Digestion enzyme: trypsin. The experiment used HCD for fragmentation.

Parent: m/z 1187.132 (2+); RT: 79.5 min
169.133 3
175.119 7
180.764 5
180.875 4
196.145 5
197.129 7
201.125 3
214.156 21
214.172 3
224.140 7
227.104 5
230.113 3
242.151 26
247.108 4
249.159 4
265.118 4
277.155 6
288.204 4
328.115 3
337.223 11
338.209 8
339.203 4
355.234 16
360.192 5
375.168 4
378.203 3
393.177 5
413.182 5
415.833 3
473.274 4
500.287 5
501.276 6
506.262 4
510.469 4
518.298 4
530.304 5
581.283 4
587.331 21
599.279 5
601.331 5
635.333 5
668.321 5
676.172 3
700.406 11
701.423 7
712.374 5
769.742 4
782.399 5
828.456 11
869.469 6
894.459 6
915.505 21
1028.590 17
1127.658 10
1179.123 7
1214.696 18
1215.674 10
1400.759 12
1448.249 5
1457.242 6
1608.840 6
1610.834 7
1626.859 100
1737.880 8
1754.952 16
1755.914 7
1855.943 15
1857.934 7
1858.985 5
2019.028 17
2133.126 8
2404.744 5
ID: QIIYTQPEWSVLSQIGNQLR, 99%
PTMs: none; Molecular formula: C107H169N29O32; Theoretical neutral mass: 2372.2488 Da; Neutral mass: 2372.249 Da
Fragment annotation: y1 at 175.119; int LS at 201.125; a2 at 214.156; b2-H2O at 224.140; int PE at 227.104; int TQ at 230.113; b2 at 242.151; int YT-H2O at 247.108; int IY-CO at 249.159; int YT at 265.118; int IY at 277.155; y2 at 288.204; b3-H2O at 337.223; b3-NH3 at 338.209; b3 at 355.234; int IYT-H2O at 360.192; int YTQ-H2O at 375.168; int IYT at 378.203; int YTQ at 393.177; int PEW at 413.182; b4-H2O at 500.287; b4-NH3 at 501.276; int IYTQ at 506.262; b4 at 518.298; y4 at 530.304; y5 at 587.331; int PEWSV at 599.279; b5-H2O at 601.331; y6 at 700.406; y7 at 828.456; y8 at 915.505; y9 at 1028.590; y10 at 1127.658; y11 at 1214.696; y12 at 1400.759; y14-H2O at 1608.840; y14 at 1626.859; y15-NH3 at 1737.880; y15 at 1754.952; y16 at 1855.943; y17 at 2019.028